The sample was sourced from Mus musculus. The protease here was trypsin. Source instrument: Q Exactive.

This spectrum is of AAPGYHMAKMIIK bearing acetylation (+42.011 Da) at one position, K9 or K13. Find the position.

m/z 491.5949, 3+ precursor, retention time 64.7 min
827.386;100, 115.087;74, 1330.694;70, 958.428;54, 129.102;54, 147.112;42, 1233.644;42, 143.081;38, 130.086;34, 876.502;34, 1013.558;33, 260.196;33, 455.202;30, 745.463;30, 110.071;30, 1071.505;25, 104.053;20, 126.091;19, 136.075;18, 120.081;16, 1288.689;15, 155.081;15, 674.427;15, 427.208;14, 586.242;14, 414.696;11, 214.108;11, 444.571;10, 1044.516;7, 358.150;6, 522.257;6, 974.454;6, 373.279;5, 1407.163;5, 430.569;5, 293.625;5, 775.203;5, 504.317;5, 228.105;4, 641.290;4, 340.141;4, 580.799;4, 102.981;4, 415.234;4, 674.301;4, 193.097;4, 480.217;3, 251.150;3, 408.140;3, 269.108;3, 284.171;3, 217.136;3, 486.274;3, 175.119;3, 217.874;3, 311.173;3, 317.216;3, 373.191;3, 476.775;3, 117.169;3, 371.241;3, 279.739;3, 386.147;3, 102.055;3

The modification must be on K9, not on K13, to fit y1 at 147.112, y2 at 260.196 and y3 at 373.279. So it is K9: AAPGYHMAK[Acetyl]MIIK.

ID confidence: very high, 99%
What each peak is:
  147.112 y1 +K
  260.196 y2 +I
  373.279 y3 +I
  504.317 y4 +M
  674.427 y5 +K[Acetyl]
  745.463 y6 +A
  876.502 y7 +M
  1013.558 y8 +H
  1233.644 y10 +GY
  1330.694 y11 +P
  143.081 b2 +AA
  129.102 y1-18
  130.086 y1-17
  115.087 a2
  155.081 internal-PG
  269.108 internal-HM
  340.141 internal-HMA
  358.150 internal-GYH
  373.191 internal-MAK[Acetyl]
  415.234 internal-K[Acetyl]MI
  455.202 internal-PGYH
  486.274 internal-AK[Acetyl]MI
  586.242 internal-PGYHM
  104.053 Imm-M
  110.071 Imm-H
  126.091 Imm-K(ac)-17
  136.075 Imm-Y